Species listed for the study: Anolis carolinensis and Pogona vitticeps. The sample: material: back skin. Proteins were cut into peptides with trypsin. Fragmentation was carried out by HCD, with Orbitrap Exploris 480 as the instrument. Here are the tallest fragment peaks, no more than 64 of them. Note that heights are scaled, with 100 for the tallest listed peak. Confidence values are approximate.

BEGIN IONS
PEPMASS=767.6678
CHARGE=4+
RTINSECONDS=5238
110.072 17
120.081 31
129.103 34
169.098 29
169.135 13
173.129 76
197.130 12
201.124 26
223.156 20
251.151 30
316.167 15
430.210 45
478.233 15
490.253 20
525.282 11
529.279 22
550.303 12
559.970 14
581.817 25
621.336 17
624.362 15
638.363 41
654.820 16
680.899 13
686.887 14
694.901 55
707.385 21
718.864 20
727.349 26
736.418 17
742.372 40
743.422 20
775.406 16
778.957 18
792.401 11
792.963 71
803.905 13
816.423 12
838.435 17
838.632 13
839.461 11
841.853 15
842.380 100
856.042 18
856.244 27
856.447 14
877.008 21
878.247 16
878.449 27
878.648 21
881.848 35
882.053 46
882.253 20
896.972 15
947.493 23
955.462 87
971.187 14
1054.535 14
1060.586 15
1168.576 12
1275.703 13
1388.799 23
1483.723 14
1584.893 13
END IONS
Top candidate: HIADLAGNKELILPVPAFNVIN(+0.98)GGSHAGNK
Est. probability: 98%
Other possibilities: none in contention
Share of listed intensity explained: 59%; Order not shown by the fragments: H1-I2, A3-L5, G7-N8, K9-E10, P16-A17, G23-K30
Interpreted peaks: 842.380 (y9) | 955.462 (y10) | 792.963 (b15++) | 694.901 (b13++) | 430.210 (internal-PAFN) | 638.363 (b12++) | 742.372 (y15++) | 129.103 (y1-H2O) | 120.081 (imm. F) | 251.151 (b2) | 169.098 (internal-PA) | 727.349 (y8) | 581.817 (b11++) | 1388.799 (b13) | 529.279 (internal-PAFNV) | 877.008 (b17++) | 223.156 (a2) | 743.422 (b14++) | 621.336 (b6) | 110.072 (imm. H) | 316.167 (internal-PAF) | 478.233 (y10++) | 896.972 (y18++) | 1483.723 (y15) | 1054.535 (y11) | 169.135 (internal-PV-CO) | 1584.893 (b15) | 1275.703 (b12) | 550.303 (b5) | 1168.576 (y12) | 197.130 (internal-PV) | 525.282 (b10++) | 792.401 (b8)